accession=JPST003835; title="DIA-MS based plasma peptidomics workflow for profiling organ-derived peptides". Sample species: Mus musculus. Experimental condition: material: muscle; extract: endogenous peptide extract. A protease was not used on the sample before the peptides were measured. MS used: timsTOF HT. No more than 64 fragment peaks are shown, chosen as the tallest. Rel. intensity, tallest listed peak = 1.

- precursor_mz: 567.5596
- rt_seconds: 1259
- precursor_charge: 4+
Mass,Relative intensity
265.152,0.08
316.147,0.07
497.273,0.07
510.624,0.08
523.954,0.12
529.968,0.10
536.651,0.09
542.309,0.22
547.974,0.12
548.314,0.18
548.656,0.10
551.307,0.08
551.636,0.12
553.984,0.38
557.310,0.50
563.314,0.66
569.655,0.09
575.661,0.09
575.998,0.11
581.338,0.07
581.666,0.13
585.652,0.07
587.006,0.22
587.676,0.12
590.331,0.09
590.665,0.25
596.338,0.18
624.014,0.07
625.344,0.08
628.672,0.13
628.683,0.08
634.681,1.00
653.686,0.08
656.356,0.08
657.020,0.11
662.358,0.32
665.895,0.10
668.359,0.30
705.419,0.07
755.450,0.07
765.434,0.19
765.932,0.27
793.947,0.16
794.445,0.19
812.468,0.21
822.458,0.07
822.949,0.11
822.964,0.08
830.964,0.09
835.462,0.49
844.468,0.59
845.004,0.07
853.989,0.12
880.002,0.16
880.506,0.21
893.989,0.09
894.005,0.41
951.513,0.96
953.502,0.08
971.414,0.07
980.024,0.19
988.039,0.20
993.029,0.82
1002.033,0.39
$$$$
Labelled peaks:
265.152  y2
765.434  b13^2+
510.624  b13^3+
793.947  b14^2+
844.468  b15^2+
563.314  b15^3+
894.005  b16^2+
596.338  b16^3+
951.513  b17^2+
634.681  b17^3+
1002.033  b18^2+
668.359  b18^3+
835.462  b15-H2O^2+
993.029  b18-H2O^2+
765.932  b13^2+ iso1
794.445  b14^2+ iso1
Peptide call: YDKRGIVRKVNAEGTVDTVF 0.90
PTMs: none; Elemental formula: C100H163N29O31; Monoisotopic mass: 2266.2070 Da; Explained intensity: 52%; Cleavages seen: 6 of 19; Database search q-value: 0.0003; Protein match: Adenylate kinase isoenzyme 1 (Ak1, Q9R0Y5); Protein positions: 164-183; Residues the ladder does not order: Y1-E13, V19-F20